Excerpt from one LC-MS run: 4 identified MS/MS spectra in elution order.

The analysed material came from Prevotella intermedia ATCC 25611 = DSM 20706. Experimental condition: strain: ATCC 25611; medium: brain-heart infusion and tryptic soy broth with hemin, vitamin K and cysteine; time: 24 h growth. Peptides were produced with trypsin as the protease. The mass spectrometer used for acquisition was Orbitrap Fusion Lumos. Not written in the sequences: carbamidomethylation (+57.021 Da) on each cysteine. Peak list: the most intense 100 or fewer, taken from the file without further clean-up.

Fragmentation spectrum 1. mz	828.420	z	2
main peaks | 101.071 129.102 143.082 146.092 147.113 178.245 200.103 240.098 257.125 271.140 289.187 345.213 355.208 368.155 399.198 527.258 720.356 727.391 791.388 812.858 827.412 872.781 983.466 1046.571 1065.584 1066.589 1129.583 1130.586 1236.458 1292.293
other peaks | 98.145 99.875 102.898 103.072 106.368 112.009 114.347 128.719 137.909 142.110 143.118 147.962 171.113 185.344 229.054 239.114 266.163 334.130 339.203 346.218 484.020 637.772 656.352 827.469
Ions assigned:
147.11  y1 +K
355.21  y3 +AH
720.36  y6 +AFM(+15.99)
791.39  y7 +A
1129.58  y10 +PLQ
143.08  b2 +AA
271.14  b3 +Q
399.20  b4 +Q
527.26  b5 +Q
129.10  y1-H2O
266.16  y2-H2O
656.35  y6-CH4SO
727.39  y7-CH4SO
1065.58  y10-CH4SO
339.20  int. QPL
101.07  Q immonium
1066.59  y10-CH4SO 13C
1130.59  y10 13C
Match: AAQQQPLQAAFM(+15.99)AHK 99%
PTMs: oxidation on M12 | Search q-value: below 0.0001 | From protein: DNA 3'-5' helicase (CTM53_10675, A0AAJ3RQ89)

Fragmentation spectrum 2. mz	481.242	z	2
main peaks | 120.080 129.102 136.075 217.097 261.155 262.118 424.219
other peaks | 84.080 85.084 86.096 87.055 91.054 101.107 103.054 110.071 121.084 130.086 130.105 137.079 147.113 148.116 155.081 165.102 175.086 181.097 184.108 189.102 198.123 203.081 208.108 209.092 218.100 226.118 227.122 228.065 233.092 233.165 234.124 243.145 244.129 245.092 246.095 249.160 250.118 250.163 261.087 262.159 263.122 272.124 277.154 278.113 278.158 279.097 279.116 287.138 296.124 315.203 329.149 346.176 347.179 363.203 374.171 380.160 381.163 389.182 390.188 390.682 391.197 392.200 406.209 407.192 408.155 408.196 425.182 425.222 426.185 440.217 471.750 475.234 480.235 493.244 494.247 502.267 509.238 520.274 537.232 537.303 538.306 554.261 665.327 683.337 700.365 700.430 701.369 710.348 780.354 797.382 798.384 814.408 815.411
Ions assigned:
147.11  y1 +K
261.16  y2 +N
424.22  y3 +Y
537.30  y4 +I
700.37  y5 +Y
814.41  y6 +N
262.12  b2 +FN
425.18  b3 +Y
129.10  y1-H2O
130.09  y1-NH3
243.15  y2-H2O
244.13  y2-NH3
406.21  y3-H2O
407.19  y3-NH3
520.27  y4-NH3
683.34  y5-NH3
797.38  y6-NH3
245.09  b2-NH3
408.16  b3-NH3
234.12  a2
249.16  int. YI-CO
250.12  int. NY-CO
277.15  int. YI
278.11  int. NY
391.20  int. NYI
440.22  int. YIY
554.26  int. NYIY
84.08  K-NH3 immonium
86.10  L/I immonium
87.06  N immonium
101.11  K immonium
120.08  F immonium
136.08  Y immonium
85.08  K-NH3 immonium 13C
121.08  F immonium 13C
130.11  y1-H2O 13C
137.08  Y immonium 13C
148.12  y1 13C
246.10  b2-NH3 13C
250.16  int. YI-CO 13C
262.16  y2 13C
263.12  b2 13C
278.16  int. YI 13C
279.12  int. NY 13C
392.20  int. NYI 13C
408.20  y3-NH3 13C
425.22  y3 13C
426.19  b3 13C
538.31  y4 13C
701.37  y5 13C
798.38  y6-NH3 13C
815.41  y6 13C
Match: FNYIYNK 99%
PTMs: none | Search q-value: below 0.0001

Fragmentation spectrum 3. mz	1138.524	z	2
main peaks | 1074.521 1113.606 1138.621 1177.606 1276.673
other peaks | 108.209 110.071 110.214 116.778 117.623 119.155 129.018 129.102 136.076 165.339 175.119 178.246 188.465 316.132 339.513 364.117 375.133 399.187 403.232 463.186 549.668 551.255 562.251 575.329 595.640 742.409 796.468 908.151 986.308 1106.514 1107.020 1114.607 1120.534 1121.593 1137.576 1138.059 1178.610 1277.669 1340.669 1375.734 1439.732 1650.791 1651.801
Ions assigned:
175.12  y1 +R
575.33  y5
1177.61  y10
1340.67  y11 +Y
1439.73  y12 +V
463.19  b4
562.25  b5 +V
1113.61  y10-CH4SO
1276.67  y11-CH4SO
1375.73  y12-CH4SO
1650.79  y14-CH4SO
316.13  b3-H2O
399.19  b4-CH4SO
364.12  int. SM(+15.99)E
375.13  int. VCD
136.08  Y immonium
1114.61  y10-CH4SO 13C
1178.61  y10 13C
1277.67  y11-CH4SO 13C
1651.80  y14-CH4SO 13C
Match: VSM(+15.99)EVCDVYPTKM(+15.99)EGFPVR 90%
PTMs: oxidation on M3 and oxidation on M13 | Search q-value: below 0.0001 | From protein: Phenylalanine--tRNA ligase beta subunit (pheT, A0A2G9ID78)

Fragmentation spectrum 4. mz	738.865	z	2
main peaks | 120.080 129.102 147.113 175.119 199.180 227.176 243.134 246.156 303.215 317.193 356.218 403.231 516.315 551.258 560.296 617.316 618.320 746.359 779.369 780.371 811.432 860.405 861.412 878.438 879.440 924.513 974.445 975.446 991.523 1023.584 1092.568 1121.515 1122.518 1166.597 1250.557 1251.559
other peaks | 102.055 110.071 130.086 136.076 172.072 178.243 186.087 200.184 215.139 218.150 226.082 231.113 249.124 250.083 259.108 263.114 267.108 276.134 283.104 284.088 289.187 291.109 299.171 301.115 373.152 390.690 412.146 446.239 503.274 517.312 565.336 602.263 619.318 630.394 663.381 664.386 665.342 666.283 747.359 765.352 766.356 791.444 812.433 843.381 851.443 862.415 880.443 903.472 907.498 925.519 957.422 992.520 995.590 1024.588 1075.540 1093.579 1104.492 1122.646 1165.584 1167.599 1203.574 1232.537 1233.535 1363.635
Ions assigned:
175.12  y1 +R
246.16  y2 +A
317.19  y3 +A
503.27  y4 +W
560.30  y5 +G
617.32  y6 +G
746.36  y7 +E
1121.52  y10 +FNN
1250.56  y11 +E
1363.64  y12 +L
227.18  b2 +LL
356.22  b3 +E
1104.49  y10-NH3
1232.54  y11-H2O
1233.54  y11-NH3
843.38  b7-NH3
957.42  b9-NH3
199.18  a2
215.14  int. LE-CO
243.13  int. LE
283.10  int. NEG-H2O
301.12  int. NEG
102.06  E immonium
120.08  F immonium
200.18  a2 13C
618.32  y6 13C
619.32  y6 13C2
747.36  y7 13C
1122.52  y10 13C
1251.56  y11 13C
Match: LLEFNNEGGWAAR 99%
PTMs: none | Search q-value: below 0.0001
Probably co-isolated: LGEHNIDVLEGNEQFINAAK, charge 3, m/z 737.71; its peaks: y1 147.11, y2 218.15, y3 289.19, y4 403.23, y5 516.32, b5 551.26, y6 663.38, b7 779.37, y7 791.44, b8 878.44, b9 991.52